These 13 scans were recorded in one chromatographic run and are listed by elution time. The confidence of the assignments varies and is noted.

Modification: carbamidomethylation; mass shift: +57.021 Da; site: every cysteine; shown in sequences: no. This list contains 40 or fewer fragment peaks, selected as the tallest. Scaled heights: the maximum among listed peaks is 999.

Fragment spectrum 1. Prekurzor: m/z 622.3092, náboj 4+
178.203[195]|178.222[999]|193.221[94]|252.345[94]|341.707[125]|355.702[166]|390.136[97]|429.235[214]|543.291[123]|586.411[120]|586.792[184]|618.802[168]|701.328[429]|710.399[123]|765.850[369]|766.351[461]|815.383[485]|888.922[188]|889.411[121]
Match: K[+114.0429]KTTHFVEGGDAGNREDQINR (confidence 75%) or KK[+114.0429]TTHFVEGGDAGNREDQINR (confidence 15%)
Positional isomers that this scan does not fully resolve.
Protein's organism: Homo sapiens
Observed mass: 2485.208 Da
Peak assignments for the first candidate: {"815.383": "y15 2+", "766.351": "y14 2+ iso1", "701.328": "y13 2+", "765.850": "y14 2+", "429.235": "b6 2+", "888.922": "y16 2+", "586.792": "y10 2+", "355.702": "b5 2+", "710.399": "b5", "543.291": "b8 2+"}

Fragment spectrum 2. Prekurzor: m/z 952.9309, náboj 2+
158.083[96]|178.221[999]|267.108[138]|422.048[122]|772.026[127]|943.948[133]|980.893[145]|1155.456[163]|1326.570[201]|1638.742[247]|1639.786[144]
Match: HELQANCYEEVK[+114.0429]DR (confidence 60%)
Observed mass: 1903.847 Da
Peak assignments: {"1638.742": "y12", "1326.570": "y9", "267.108": "b2"}

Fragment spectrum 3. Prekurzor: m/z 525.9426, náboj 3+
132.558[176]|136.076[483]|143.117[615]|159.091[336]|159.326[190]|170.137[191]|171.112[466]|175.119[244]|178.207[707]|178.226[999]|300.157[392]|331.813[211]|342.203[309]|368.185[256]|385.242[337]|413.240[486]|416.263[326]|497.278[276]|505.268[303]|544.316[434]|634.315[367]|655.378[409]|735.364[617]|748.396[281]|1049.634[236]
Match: IK[+114.0429]DIAWTEDSKR (confidence 90%)
Formula: C68H110N20O23
Error: +0.4 ppm
Protein's organism: Homo sapiens
Observed mass: 1574.806 Da
Peak assignments: {"735.364": "y6", "655.378": "b5", "300.157": "DIA internal", "634.315": "y5", "159.091": "immonium W", "505.268": "y4", "368.185": "y6 2+", "175.119": "y1"}

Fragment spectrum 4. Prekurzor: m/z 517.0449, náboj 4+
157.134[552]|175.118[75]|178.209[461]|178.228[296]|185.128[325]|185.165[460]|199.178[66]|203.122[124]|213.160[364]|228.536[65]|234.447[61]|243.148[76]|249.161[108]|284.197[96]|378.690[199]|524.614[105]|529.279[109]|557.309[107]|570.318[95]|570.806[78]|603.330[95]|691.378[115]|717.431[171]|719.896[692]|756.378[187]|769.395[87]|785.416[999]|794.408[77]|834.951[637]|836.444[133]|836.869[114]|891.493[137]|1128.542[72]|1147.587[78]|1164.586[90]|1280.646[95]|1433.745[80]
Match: ALVIVMGK[+114.0429]EGVHGGTLNKK (confidence 85%)
Formula: C90H157N27O26S
Error: -0.4 ppm
Protein's organism: Homo sapiens
Observed mass: 2064.150 Da
Peak assignments: {"785.416": "y14 2+", "719.896": "y13 2+", "834.951": "y15 2+", "157.134": "a2", "185.165": "LV-CO internal", "213.160": "LV internal", "185.128": "b2", "717.431": "y7", "891.493": "y16 2+", "691.378": "y12 2+", "284.197": "b3", "570.318": "y11 2+", "243.148": "NK internal"}

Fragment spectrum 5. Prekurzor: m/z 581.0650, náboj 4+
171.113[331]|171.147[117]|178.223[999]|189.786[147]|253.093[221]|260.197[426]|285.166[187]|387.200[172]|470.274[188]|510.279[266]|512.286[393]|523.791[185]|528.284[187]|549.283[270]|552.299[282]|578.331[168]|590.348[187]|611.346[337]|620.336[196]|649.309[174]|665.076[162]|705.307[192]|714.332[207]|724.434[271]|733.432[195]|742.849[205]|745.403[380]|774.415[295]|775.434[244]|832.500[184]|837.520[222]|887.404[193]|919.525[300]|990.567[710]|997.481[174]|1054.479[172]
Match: AGRPQFDDQGK[+114.0429]AVILVHDIK (confidence 90%)
Formula: C102H165N31O31
Error: +0.9 ppm
Protein's organism: Homo sapiens
Observed mass: 2320.231 Da
Peak assignments: {"260.197": "y2", "512.286": "y4", "611.346": "y5", "774.415": "p 3+", "724.434": "y6", "510.279": "b5", "775.434": "y13 2+", "837.520": "y7", "887.404": "b8", "470.274": "GK[+114.0429]AV internal", "285.166": "b3", "649.309": "b11-NH3 2+", "1054.479": "b10-H2O"}

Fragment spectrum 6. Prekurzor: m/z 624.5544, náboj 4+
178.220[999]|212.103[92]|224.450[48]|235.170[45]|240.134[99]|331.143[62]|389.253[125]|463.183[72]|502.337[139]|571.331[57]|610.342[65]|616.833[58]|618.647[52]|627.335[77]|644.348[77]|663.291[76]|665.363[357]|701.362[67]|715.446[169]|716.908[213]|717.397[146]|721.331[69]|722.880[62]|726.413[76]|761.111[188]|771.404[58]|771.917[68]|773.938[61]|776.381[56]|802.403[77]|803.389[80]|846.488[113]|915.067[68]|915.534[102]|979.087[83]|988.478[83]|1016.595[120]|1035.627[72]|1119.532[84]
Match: EKPSYDTETDPSEGLMNVLK[+114.0429]K (confidence 90%)
Formula: C106H171N27O40S
Error: -0.5 ppm
Protein's organism: Homo sapiens
Observed mass: 2494.188 Da
Peak assignments: {"665.363": "y11 2+", "715.446": "y5", "502.337": "y3", "389.253": "y2", "1016.595": "y8", "846.488": "y6", "240.134": "b2-H2O", "1119.532": "y19 2+", "463.183": "PSYD internal", "722.880": "y12 2+", "616.833": "y10 2+"}

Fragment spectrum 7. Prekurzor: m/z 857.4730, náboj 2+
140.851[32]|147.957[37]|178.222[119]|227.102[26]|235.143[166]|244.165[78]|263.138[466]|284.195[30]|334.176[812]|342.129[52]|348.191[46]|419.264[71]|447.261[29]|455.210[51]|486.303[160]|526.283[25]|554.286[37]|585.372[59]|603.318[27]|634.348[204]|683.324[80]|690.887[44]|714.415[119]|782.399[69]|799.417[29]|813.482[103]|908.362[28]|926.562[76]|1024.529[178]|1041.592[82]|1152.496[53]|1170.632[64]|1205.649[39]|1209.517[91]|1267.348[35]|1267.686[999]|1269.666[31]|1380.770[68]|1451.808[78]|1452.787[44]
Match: VYALPEDLVEVK[+114.0429]PK (confidence 98%)
Formula: C79H128N18O24
Error: -2.0 ppm
Protein's organism: Homo sapiens
Observed mass: 1712.931 Da
Peak assignments: {"1267.686": "y10", "334.176": "b3", "263.138": "b2", "634.348": "y10 2+", "235.143": "a2", "486.303": "y3", "714.415": "y5", "813.482": "y6", "1041.592": "y8", "683.324": "PEDLVE internal", "1451.808": "y12", "244.165": "y2", "926.562": "y7", "419.264": "a4", "1380.770": "y11", "1170.632": "y9", "585.372": "y4", "342.129": "PED internal", "455.210": "LPED internal", "348.191": "YAL internal", "690.887": "y11 2+", "447.261": "b4", "227.102": "PE internal"}

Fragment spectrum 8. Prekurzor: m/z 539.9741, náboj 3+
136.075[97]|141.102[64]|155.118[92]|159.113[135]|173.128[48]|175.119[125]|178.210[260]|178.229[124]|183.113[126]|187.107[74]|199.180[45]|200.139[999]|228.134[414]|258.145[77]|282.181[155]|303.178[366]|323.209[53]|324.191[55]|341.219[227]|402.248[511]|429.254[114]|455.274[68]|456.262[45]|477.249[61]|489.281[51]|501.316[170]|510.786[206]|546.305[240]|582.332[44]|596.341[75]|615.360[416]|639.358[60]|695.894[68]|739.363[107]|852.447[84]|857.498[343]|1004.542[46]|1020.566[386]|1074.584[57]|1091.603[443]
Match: NLLSVAYK[+114.0429]NVVGAR (confidence 99%)
Formula: C71H120N22O21
Error: +0.4 ppm
Observed mass: 1616.900 Da
Peak assignments: {"200.139": "a2", "402.248": "y4", "1091.603": "y9", "615.360": "y6", "228.134": "b2", "1020.566": "y8", "303.178": "y3", "857.498": "y7", "546.305": "y9 2+", "341.219": "b3", "510.786": "y8 2+", "501.316": "y5", "159.113": "SV-CO internal", "175.119": "y1", "429.254": "y7 2+", "136.075": "immonium Y", "258.145": "SVA internal", "187.107": "SV internal", "695.894": "y12 2+", "477.249": "AYK[+114.0429] internal", "639.358": "y11 2+", "1074.584": "y9-NH3", "324.191": "b3-NH3", "323.209": "b3-H2O", "456.262": "K[+114.0429]NV internal"}

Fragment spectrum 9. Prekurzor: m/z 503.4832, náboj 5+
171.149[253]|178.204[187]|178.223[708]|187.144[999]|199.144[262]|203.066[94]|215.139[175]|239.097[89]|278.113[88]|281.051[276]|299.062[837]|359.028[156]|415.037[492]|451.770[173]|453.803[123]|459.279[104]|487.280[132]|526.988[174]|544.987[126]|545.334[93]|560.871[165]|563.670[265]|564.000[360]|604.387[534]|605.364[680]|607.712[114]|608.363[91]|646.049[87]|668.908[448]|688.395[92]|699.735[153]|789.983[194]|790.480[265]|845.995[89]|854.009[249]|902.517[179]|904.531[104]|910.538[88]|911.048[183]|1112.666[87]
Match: TLSDYNIQK[+114.0429]ESTLHLVLRLR (confidence 90%)
Formula: C110H185N33O34
Error: +1.4 ppm
Observed mass: 2512.380 Da
Peak assignments: {"187.144": "a2", "604.387": "y10 2+", "668.908": "y11 2+", "790.480": "y12 2+ iso1", "854.009": "y13 2+", "789.983": "y12 2+", "215.139": "b2", "526.988": "y12 3+", "560.871": "y9 2+", "699.735": "y16 3+", "453.803": "y7 2+", "910.538": "y14 2+"}

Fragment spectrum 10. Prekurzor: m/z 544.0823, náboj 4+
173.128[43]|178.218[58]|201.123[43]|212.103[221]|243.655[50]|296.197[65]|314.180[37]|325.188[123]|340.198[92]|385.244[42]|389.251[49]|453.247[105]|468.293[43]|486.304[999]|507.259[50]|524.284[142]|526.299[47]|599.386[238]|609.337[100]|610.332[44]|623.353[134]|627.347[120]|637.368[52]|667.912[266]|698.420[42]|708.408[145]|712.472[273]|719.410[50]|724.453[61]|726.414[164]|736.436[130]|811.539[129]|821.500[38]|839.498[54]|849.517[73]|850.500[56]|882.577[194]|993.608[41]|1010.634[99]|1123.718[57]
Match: VTIAQGGVLPNIQAVLLPK[+114.0429]K (confidence 99%)
Formula: C99H173N27O27
Error: +0.3 ppm
Observed mass: 2172.300 Da
Peak assignments: {"486.304": "y3", "712.472": "y5", "667.912": "y11 2+", "599.386": "y4", "212.103": "PN internal", "882.577": "y7", "726.414": "b8", "708.408": "b8-H2O", "524.284": "PNIQA internal", "623.353": "PNIQAV internal", "811.539": "y6", "325.188": "LPN internal", "627.347": "b7", "453.247": "PNIQ internal", "609.337": "b7-H2O", "1010.634": "y8", "340.198": "PK[+114.0429] internal", "296.197": "b3-H2O", "724.453": "y12 2+", "1123.718": "y9", "839.498": "b9", "243.655": "y3 2+", "389.251": "y2", "173.128": "a2", "201.123": "b2", "468.293": "y3-H2O", "385.244": "b4", "698.420": "a8", "993.608": "y8-NH3"}

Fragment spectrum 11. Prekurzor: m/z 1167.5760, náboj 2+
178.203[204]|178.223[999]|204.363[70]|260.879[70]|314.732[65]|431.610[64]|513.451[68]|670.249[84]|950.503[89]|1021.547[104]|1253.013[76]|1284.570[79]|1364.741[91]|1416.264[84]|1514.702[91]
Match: TEFLSFMNTELAAFTK[+114.0429]NQK (confidence 55%) or TEFLSFMNTELAAFTKNQK[+114.0429] (confidence 5%)
Positional isomers that this scan does not fully resolve.
Observed mass: 2333.137 Da
Peak assignments for the first candidate: {"1021.547": "y8", "1364.741": "y11", "950.503": "y7"}

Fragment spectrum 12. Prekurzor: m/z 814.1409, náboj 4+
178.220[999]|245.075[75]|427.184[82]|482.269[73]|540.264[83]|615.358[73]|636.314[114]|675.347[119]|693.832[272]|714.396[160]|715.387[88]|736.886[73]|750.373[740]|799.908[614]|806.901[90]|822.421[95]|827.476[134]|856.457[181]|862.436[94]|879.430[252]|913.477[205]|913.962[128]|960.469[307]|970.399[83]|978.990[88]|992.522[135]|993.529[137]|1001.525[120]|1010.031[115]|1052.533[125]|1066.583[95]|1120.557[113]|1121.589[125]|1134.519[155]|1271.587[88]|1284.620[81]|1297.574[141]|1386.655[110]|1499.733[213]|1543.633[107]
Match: IEGCIIGFDEYMNLVLDDAEEIHSKTK[+114.0429] (confidence 50%) or IEGCIIGFDEYMNLVLDDAEEIHSK[+114.0429]TK (confidence 40%)
Positional isomers that this scan does not fully resolve.
Protein's organism: Homo sapiens
Observed mass: 3252.534 Da
Peak assignments for the first candidate: {"750.373": "y12 2+", "799.908": "y13 2+", "693.832": "y11 2+", "1499.733": "y12", "913.477": "y15 2+", "856.457": "y14 2+", "714.396": "y5", "1134.519": "b10", "1297.574": "b11", "827.476": "y6", "636.314": "y10 2+", "1386.655": "y11", "978.990": "y16 2+", "1284.620": "y21 2+"}

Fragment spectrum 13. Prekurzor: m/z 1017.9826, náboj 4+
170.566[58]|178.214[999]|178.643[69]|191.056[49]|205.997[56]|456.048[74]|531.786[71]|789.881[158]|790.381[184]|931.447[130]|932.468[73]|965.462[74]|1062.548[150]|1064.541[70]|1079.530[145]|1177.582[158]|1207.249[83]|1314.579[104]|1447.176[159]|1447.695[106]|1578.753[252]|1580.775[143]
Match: IGYNPDTVAFVPISGWNGDNMLEPSANM[+15.9949]PWFK[+114.0429]GWK (confidence 55%)
Observed mass: 4067.901 Da
Peak assignments: {"1578.753": "y12", "790.381": "y12 2+ iso1", "1177.582": "b11", "789.881": "y12 2+", "1062.548": "y7", "931.447": "b9", "531.786": "y7 2+"}

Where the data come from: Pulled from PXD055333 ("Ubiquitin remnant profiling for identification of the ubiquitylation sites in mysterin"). Biological source: Homo sapiens. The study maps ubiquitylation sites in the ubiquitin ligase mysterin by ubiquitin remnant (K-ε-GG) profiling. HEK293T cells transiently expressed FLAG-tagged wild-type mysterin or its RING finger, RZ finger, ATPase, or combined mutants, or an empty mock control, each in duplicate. Recorded for this sample: strain: HEK293T; material: cells; genotype: mysterin wild type overexpression; extract: K-ε-GG ubiquitin remnant peptide enrichment. Enzymatic digestion was performed using trypsin. Fragmentation was carried out by HCD, with Orbitrap Fusion Lumos as the instrument.